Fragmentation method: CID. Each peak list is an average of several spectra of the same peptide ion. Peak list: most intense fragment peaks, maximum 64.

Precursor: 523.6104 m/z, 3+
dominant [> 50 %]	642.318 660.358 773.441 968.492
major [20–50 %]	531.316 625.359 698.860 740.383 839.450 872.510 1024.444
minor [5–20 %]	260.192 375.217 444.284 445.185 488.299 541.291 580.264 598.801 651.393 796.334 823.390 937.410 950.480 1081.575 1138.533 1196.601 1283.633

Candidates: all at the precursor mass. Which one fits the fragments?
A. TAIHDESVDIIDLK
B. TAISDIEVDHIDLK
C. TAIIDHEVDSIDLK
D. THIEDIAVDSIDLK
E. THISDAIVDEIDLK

Option B. Matched b and y ions by option: 6 for A, 14 for B, 6 for C, 3 for D and 3 for E.

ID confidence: 0.99
Ion assignments: 260.19 (y(2)), 375.22 (y(3)), 488.30 (y(4)), 625.36 (y(5)), 740.38 (y(6)), 839.45 (y(7)), 968.49 (y(8)), 1081.58 (y(9)), 541.29 (y(9) 2+), 1196.60 (y(10)), 598.80 (y(10) 2+), 1283.63 (y(11)), 642.32 (y(11) 2+), 698.86 (y(12) 2+), 950.48 (y(8)-H2O), 445.19 (int(SDIE))